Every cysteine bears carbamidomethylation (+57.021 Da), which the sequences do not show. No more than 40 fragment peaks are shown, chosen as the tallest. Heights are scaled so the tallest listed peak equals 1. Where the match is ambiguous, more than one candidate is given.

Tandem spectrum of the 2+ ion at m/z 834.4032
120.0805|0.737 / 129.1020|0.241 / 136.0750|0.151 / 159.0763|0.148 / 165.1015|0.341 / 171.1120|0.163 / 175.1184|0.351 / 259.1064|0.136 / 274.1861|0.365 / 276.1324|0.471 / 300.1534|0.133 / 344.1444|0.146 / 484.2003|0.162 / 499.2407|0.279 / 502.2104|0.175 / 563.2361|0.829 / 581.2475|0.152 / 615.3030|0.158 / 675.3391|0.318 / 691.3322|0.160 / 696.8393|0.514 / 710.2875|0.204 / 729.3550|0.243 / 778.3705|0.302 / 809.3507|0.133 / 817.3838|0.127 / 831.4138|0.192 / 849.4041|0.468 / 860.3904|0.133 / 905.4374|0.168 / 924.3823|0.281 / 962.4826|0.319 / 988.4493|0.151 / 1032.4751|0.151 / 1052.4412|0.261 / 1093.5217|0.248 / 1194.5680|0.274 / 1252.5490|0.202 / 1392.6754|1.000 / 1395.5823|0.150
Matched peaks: y1 = 175.1184; y2 = 274.1861; y7 = 691.3322; y8 = 778.3705; y9 = 849.4041; y10 = 962.4826; y11 = 1093.5217; y12 = 1194.5680; y14 = 1392.6754; y14++ = 696.8393; b2 = 276.1324; b2-NH3 = 259.1064; internal AS = 159.0763; internal PTT = 300.1534; immonium F = 120.0805
Match: FQPTTMLASTSGGDVR, probability 99%
Elemental formula: C70H114N20O25S; Theoretical neutral mass: 1666.7985 Da; Precursor mass error: -4.0 ppm; Bonds covered: 9 of 15; Order not fixed by the main ion series: F1-Q2, P3-T4, T10-D14

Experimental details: Sample conditions: organism: Synechococcus; treatment: cyanophage infection. Proteolytic enzyme: trypsin. Peptides were fragmented with HCD and the spectra were recorded on Q Exactive.